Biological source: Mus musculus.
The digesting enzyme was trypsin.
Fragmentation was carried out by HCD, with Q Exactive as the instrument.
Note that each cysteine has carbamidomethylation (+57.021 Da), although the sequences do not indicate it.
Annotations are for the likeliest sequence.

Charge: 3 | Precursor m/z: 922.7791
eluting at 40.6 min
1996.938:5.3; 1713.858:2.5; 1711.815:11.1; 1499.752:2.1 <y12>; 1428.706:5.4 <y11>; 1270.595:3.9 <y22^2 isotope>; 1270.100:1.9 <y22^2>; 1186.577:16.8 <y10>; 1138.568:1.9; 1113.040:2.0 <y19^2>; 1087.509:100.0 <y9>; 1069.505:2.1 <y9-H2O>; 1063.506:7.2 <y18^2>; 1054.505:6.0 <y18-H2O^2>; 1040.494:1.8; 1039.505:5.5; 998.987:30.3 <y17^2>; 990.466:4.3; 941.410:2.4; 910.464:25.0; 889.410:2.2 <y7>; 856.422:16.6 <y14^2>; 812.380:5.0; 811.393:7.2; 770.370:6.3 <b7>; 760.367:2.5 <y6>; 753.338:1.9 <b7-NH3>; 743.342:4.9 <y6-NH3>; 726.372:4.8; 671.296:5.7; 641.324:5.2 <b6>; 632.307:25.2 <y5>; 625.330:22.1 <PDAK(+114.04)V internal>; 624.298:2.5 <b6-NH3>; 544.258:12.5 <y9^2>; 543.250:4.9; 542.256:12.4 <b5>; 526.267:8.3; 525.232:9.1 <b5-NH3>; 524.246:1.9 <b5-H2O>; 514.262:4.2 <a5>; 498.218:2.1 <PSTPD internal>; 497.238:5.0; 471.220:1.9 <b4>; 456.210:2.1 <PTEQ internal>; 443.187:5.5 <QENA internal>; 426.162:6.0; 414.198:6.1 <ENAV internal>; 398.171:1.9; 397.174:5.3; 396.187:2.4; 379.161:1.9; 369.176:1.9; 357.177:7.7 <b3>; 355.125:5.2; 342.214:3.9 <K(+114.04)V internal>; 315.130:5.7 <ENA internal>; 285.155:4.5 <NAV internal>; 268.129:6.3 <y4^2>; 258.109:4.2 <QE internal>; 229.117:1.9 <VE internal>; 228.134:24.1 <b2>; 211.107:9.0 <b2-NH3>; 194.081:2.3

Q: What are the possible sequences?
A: VQENAVEPSTPDAK(+114.04)VPTEQPCVEK
Confidence in the match: 99%

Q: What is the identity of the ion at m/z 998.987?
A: At m/z 998.987 the ion is y17^2, which denotes the last 17 residues (PSTPDAKVPTEQPCVEK), charge 2+.

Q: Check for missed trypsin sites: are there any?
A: It has none.